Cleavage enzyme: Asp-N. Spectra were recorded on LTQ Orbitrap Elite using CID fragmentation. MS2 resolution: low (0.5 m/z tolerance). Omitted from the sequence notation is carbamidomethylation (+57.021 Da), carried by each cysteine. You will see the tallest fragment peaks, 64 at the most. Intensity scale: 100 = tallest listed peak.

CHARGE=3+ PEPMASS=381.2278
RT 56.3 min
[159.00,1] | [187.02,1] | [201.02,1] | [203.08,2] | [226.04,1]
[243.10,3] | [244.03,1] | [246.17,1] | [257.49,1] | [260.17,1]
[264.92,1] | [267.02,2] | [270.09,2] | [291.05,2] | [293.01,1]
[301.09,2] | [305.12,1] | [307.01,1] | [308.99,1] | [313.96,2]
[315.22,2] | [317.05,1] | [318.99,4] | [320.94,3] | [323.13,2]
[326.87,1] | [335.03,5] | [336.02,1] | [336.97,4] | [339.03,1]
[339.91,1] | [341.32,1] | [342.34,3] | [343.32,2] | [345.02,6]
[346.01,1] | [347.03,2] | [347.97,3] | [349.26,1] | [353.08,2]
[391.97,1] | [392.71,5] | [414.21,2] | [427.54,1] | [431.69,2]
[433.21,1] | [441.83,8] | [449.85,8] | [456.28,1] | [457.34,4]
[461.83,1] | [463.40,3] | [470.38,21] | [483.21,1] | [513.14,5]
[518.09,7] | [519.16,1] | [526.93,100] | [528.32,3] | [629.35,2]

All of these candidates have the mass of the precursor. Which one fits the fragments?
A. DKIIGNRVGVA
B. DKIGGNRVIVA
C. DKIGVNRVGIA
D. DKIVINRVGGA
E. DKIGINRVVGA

C, DKIGVNRVGIA. b and y ions matched to peaks: 8 for A, 6 for B, 14 for C, 6 for D and 7 for E.

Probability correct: 99%
Labelled peaks: y6(2+) at 315.22; b4 at 414.21; y9(2+) at 449.85; b9(2+) at 470.38; b5 at 513.14; b10(2+) at 526.93; y6 at 629.35